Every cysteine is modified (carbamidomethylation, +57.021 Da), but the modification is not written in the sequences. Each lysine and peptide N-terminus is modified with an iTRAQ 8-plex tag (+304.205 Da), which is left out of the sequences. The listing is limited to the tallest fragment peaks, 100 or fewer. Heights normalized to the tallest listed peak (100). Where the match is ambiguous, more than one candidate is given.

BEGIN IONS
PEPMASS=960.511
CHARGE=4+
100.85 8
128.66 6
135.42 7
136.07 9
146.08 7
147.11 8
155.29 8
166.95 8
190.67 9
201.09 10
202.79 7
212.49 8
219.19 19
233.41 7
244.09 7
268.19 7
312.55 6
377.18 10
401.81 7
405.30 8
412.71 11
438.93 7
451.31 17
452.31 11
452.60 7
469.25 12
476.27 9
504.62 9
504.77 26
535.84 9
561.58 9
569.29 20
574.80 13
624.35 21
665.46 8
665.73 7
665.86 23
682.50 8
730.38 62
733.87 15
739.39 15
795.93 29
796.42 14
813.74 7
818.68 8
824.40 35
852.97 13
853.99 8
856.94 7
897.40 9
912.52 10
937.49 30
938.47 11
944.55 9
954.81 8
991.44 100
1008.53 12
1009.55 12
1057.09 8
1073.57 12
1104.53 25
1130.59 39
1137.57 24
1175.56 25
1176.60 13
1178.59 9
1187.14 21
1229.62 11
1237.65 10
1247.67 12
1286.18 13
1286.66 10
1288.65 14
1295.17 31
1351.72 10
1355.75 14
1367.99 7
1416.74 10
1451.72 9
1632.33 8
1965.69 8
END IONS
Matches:
1) AFDDAIAELDTLNEESYKDSTLIM(+15.99)QLLR | 90%
Matched intensity: 23% | Protein match: 14-3-3-like protein (PHATRDRAFT_5651, B7G5Y2) | Position in protein: 193-220 | Protein's organism: Phaeodactylum tricornutum
Fragment matches:
ion	m/z
y13 2+	944.55
y15 2+ +EE	1073.57
y16 2+ +N	1130.59
y17 2+ +L	1187.14
y18 2+ +T	1237.65
y19 2+ +D	1295.17
y20 2+ +L	1351.72
b5	824.40
b6 +I	937.49
b7 +A	1008.53
b8 +E	1137.57
y19-H2O 2+	1286.18
y19-NH3 2+	1286.66
imm(Y)	136.07

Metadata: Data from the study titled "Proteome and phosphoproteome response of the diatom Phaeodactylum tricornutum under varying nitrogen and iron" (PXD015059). Biological source: Phaeodactylum tricornutum. Recorded for this sample: material: cells. Protein cleavage by trypsin. MS used: LTQ Orbitrap Velos.